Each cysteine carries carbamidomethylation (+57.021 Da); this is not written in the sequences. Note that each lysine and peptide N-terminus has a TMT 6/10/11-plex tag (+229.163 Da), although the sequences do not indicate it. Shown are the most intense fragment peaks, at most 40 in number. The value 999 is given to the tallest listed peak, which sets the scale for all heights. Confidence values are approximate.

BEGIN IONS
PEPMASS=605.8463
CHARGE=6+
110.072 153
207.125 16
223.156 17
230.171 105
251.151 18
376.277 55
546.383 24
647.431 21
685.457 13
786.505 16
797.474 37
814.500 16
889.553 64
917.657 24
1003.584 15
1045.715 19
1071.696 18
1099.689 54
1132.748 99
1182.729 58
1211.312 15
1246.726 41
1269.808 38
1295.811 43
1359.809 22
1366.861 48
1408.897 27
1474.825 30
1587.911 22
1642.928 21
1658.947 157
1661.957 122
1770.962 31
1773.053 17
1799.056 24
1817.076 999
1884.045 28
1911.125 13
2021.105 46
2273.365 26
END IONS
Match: TSNKPLM[+15.9949]IIHHLDECPHSQALKK
Estimated confidence: confident, 99%
Calculated mass: 3629.0357 Da | Precursor error: -0.4 ppm | Backbone bonds with an ion: 13 of 22 | Source protein: Anterior gradient protein 2 homolog (AGR2, O95994) | Neutral mass: 3629.034 Da | Order not shown by the fragments: T1-K4, P5-L6, I9-H10, D13-C15, A20-K22
Peak identities:
ion	m/z
y1	376.277
y4	917.657
y5	1045.715
y6	1132.748
y7	1269.808
y8	1366.861
y11	1770.962
y12	1884.045
y13	2021.105
b4	889.553
b6	1099.689
b7	1246.726
b8	1359.809
b7-CH4SO	1182.729
b8-CH4SO	1295.811
b9-CH4SO	1408.897
b13-CH4SO	1911.125
a6	1071.696
Imm-H	110.072
tag ion	230.171

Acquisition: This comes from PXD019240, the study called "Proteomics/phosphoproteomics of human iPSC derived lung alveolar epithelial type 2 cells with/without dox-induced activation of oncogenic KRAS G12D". Organism(s): Homo sapiens. Sample details: strain: iPSC line with NKX2-1 GFP and SFTPC tdTomato reporters; material: iPSC-derived alveolar epithelial type 2 cells; genotype: doxycycline-inducible KRAS G12D in AAVS1; extract: whole proteome; tmt mix: doxycycline vs vehicle. Digested with trypsin. Run on Q Exactive HF-X. The peak lists were processed by MaxQuant, which moves fragments of known charge to their 1+ m/z.